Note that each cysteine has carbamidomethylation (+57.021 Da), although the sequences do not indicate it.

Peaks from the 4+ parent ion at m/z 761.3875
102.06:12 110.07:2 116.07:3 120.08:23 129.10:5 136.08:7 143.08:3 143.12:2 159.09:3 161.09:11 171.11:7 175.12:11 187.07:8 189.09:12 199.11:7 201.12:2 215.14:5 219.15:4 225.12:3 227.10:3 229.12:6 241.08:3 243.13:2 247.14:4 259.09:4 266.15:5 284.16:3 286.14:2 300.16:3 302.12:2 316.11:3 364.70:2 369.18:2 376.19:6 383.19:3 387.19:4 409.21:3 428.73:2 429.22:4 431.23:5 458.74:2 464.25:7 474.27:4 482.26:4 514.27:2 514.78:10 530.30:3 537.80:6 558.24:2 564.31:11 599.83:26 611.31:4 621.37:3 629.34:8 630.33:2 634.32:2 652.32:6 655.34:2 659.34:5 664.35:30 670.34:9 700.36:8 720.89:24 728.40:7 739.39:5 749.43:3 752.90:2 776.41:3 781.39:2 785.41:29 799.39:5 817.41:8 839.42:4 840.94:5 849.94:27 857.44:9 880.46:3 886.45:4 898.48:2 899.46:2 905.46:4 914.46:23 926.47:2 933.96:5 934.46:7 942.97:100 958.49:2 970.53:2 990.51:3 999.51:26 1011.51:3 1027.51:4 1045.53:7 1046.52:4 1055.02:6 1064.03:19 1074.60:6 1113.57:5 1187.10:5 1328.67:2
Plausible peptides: {"TSPTPSVFVELGEEELEAVTARPEAVER": "99%"}
Calculated monoisotopic mass: 3041.5193 Da | Protein match: Bcl-2-like protein 13 (Bcl2l13, P59017) | Protein positions: 342-369 | Neutral mass: 3041.521 Da
Explained peaks: Imm-E at 102.06 | Imm-F at 120.08 | int. LG-CO at 143.12 | a2 at 161.09 | int. LG at 171.11 | y1 at 175.12 | int. GE at 187.07 | b2 at 189.09 | int. PT at 199.11 | int. VT at 201.12 | int. EL-CO at 215.14 | int. VF-CO at 219.15 | int. EL-H2O at 225.12 | int. PE at 227.10 | int. VE at 229.12 | int. EE-H2O at 241.08 | int. EL at 243.13 | int. VF at 247.14 | int. EE at 259.09 | int. PSV-H2O at 266.15 | int. PSV at 284.16 | b3 at 286.14 | int. ELG at 300.16 | int. GEE at 316.11 | b4-H2O at 369.18 | int. FVE at 376.19 | int. SPTP at 383.19 | b4 at 387.19 | y7 2+ at 428.73 | int. PSVF at 431.23 | y8 2+ at 464.25 | y4 at 474.27 | int. PTPSV at 482.26 | y9 2+ at 514.78 | int. PSVFV at 530.30 | y10 2+ at 564.31 | y11 2+ at 599.83 | b7-H2O at 652.32 | int. PSVFVE at 659.34 | y12 2+ at 664.35 | b7 at 670.34 | y6 at 700.36 | y13 2+ at 720.89 | y14-H2O 2+ at 776.41 | y14 2+ at 785.41 | b8-H2O at 799.39 | b8 at 817.41 | y15-H2O 2+ at 840.94 | y15 2+ at 849.94 | y16-H2O 2+ at 905.46 | y16 2+ at 914.46 | y17-H2O 2+ at 933.96 | y17-NH3 2+ at 934.46 | y17 2+ at 942.97 | y18-H2O 2+ at 990.51 | y18 2+ at 999.51 | y9-NH3 at 1011.51 | b10-H2O at 1027.51 | b10 at 1045.53 | y19-H2O 2+ at 1055.02 | y19 2+ at 1064.03 | y20 2+ at 1113.57 | y21 2+ at 1187.10 | y24 2+ at 1328.67

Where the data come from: Sample from Mus musculus. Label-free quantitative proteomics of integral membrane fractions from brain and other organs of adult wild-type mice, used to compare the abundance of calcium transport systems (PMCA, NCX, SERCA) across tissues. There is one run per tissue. Sample details: genotype: wild type; material: forebrain; extract: integral membrane fraction (carbonate-extracted); time: adult. The enzyme used for digestion was trypsin.